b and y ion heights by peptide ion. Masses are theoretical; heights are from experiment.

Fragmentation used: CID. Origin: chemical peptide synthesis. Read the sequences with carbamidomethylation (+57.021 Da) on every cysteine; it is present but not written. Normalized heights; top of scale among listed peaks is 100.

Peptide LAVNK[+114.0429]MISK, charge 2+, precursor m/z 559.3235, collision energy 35
185.128 : 13 <b(2)+>
234.145 : 21 <y(2)+>
239.638 : 6 <y(4)++>
284.197 : 6 <b(3)+>
347.229 : 13 <y(3)+>
398.240 : 3 <b(4)+>
417.729 : 7 <y(6)++>
467.263 : 100 <y(7)++>
478.269 : 24 <y(4)+>
486.271 : 3 <b(8)++>
502.781 : 35 <y(8)++>
640.378 : 12 <b(5)+>
720.407 : 21 <y(5)+>
771.418 : 10 <b(6)+>
834.450 : 52 <y(6)+>
884.502 : 26 <b(7)+>
933.519 : 34 <y(7)+>
971.534 : 12 <b(8)+>
1004.556 : 5 <y(8)+>

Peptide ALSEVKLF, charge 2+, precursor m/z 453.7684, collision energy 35
166.086 : 9 <y(1)+>
185.128 : 28 <b(2)+>
272.160 : 5 <b(3)+>
279.170 : 6 <y(2)+>
361.708 : 16 <y(6)++>
401.203 : 4 <b(4)+>
407.265 : 6 <y(3)+>
418.250 : 3 <y(7)++>
500.271 : 6 <b(5)+>
506.334 : 14 <y(4)+>
628.366 : 5 <b(6)+>
635.376 : 8 <y(5)+>
722.408 : 100 <y(6)+>
741.451 : 20 <b(7)+>

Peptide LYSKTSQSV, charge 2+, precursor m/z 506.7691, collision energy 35
205.118 : 8 <y(2)+>
277.155 : 30 <b(2)+>
333.177 : 2 <y(3)+>
364.187 : 4 <b(3)+>
404.714 : 2 <b(7)++>
420.209 : 2 <y(4)+>
448.230 : 11 <b(8)++>
450.227 : 2 <y(8)++>
492.282 : 3 <b(4)+>
521.257 : 3 <y(5)+>
593.329 : 2 <b(5)+>
649.352 : 5 <y(6)+>
680.361 : 3 <b(6)+>
736.384 : 100 <y(7)+>
808.420 : 13 <b(7)+>
895.452 : 4 <b(8)+>
899.447 : 5 <y(8)+>

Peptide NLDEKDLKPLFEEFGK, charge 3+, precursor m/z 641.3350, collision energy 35
228.134 : 7 <b(2)+>
343.161 : 4 <b(3)+>
351.203 : 8 <y(3)+>
358.167 : 2 <b(6)++>
472.204 : 4 <b(4)+>
478.756 : 3 <b(8)++>
480.245 : 4 <y(4)+>
483.750 : 99 <y(8)++>
527.282 : 4 <b(9)++>
547.798 : 9 <y(9)++>
583.824 : 3 <b(10)++>
600.299 : 4 <b(5)+>
604.340 : 95 <y(10)++>
609.288 : 6 <y(5)+>
661.853 : 10 <y(11)++>
715.326 : 75 <b(6)+>
721.880 : 2 <b(12)++>
725.901 : 13 <y(12)++>
756.356 : 34 <y(6)+>
786.401 : 5 <b(13)++>
790.422 : 19 <y(13)++>
828.410 : 23 <b(7)+>
847.935 : 100 <y(14)++>
859.935 : 2 <b(14)++>
869.440 : 9 <y(7)+>
888.446 : 1 <b(15)++>
904.477 : 4 <y(15)++>
956.505 : 25 <b(8)+>
966.493 : 96 <y(8)+>
1094.588 : 1 <y(9)+>
1207.672 : 1 <y(10)+>

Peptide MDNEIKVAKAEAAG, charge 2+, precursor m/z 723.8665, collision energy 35
247.075 : 4 <b(2)+>
347.156 : 4 <y(4)+>
358.701 : 5 <y(8)++>
361.118 : 4 <b(3)+>
415.707 : 2 <b(7)++>
418.193 : 4 <y(5)+>
479.290 : 2 <y(10)++>
490.160 : 33 <b(4)+>
515.273 : 4 <b(9)++>
543.811 : 7 <y(11)++>
546.288 : 22 <y(6)+>
550.792 : 11 <b(10)++>
600.833 : 100 <y(12)++>
603.244 : 31 <b(5)+>
615.313 : 24 <b(11)++>
617.325 : 36 <y(7)+>
650.832 : 49 <b(12)++>
658.346 : 31 <y(13)++>
686.350 : 25 <b(13)++>
716.394 : 29 <y(8)+>
830.408 : 27 <b(7)+>
844.489 : 47 <y(9)+>
901.445 : 40 <b(8)+>
957.573 : 24 <y(10)+>
1029.540 : 16 <b(9)+>
1086.615 : 4 <y(11)+>
1100.577 : 13 <b(10)+>
1200.658 : 2 <y(12)+>
1229.620 : 9 <b(11)+>

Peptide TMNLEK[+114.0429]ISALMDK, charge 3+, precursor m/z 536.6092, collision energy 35
233.095 : 8 <b(2)+>
262.140 : 2 <y(2)+>
332.670 : 4 <y(6)++>
347.138 : 3 <b(3)+>
389.212 : 4 <y(7)++>
393.180 : 10 <y(3)+>
416.205 : 3 <b(6)++>
460.222 : 8 <b(4)+>
472.747 : 6 <b(7)++>
506.264 : 16 <y(4)+>
510.281 : 14 <y(8)++>
516.263 : 9 <b(8)++>
551.782 : 4 <b(9)++>
574.803 : 5 <y(9)++>
577.301 : 18 <y(5)+>
589.265 : 11 <b(5)+>
608.324 : 4 <b(10)++>
631.345 : 9 <y(10)++>
664.333 : 48 <y(6)+>
673.844 : 2 <b(11)++>
688.366 : 100 <y(11)++>
731.357 : 2 <b(12)++>
753.886 : 5 <y(12)++>
777.417 : 10 <y(7)+>
831.403 : 6 <b(6)+>
944.487 : 3 <b(7)+>

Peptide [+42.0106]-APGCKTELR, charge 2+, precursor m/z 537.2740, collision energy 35
288.203 : 10 <y(2)+>
403.713 : 2 <y(6)++>
417.246 : 2 <y(3)+>
432.224 : 1 <y(7)++>
480.750 : 100 <y(8)++>
518.293 : 3 <y(4)+>
646.388 : 2 <y(5)+>
786.345 : 5 <b(7)+>
863.440 : 1 <y(7)+>

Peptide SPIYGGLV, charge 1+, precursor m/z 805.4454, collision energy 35
298.176 : 5 <b(3)+>
345.213 : 1 <y(4)+>
461.239 : 18 <b(4)+>
508.277 : 30 <y(5)+>
518.261 : 14 <b(5)+>
575.282 : 19 <b(6)+>
621.361 : 5 <y(6)+>
688.366 : 100 <b(7)+>
718.413 : 3 <y(7)+>